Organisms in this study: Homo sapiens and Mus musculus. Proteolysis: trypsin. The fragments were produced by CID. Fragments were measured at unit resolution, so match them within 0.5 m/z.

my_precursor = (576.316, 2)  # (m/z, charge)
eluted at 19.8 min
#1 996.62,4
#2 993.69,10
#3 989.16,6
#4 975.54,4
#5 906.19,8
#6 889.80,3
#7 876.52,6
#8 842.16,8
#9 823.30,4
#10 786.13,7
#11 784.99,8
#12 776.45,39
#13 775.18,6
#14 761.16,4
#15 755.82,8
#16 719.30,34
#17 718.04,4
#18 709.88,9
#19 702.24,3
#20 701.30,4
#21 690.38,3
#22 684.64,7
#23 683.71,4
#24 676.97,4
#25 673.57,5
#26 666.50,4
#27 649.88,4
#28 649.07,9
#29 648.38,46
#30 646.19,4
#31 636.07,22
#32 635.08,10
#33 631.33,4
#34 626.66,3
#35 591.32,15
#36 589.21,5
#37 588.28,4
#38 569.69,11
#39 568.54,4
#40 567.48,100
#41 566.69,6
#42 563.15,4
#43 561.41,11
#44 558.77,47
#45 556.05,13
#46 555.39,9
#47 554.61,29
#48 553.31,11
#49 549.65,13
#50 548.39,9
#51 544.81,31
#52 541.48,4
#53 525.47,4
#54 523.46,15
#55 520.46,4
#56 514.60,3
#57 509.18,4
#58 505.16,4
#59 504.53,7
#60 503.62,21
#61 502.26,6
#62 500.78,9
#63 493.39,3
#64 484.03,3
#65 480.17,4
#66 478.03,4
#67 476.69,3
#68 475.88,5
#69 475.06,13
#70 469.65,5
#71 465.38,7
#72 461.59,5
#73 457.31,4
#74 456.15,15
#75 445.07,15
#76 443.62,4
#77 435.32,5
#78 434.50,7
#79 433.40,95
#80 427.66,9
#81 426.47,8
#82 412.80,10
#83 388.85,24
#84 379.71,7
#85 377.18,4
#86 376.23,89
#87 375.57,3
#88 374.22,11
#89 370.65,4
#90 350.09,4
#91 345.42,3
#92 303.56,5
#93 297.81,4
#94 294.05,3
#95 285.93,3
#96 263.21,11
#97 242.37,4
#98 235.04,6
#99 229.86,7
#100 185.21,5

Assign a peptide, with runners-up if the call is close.
DFLQSQGK(+229.16)
Est. probability: 0.98

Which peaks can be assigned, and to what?
567.48 = parent-H2O^2; 433.40 = y2; 376.23 = b3 or y1; 648.38 = y4; 776.45 = y5; 719.30 = b6; 388.85 = y5^2; 591.32 = b5; 263.21 = b2; 561.41 = y3; 434.50 = y2 M+1; 701.30 = b6-H2O

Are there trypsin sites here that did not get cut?
There are none.

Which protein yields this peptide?
Aminopeptidase B (Rnpep, Q8VCT3, Mus musculus), residues 593 to 600.

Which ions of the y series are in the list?
y2, y3, y4 and y5.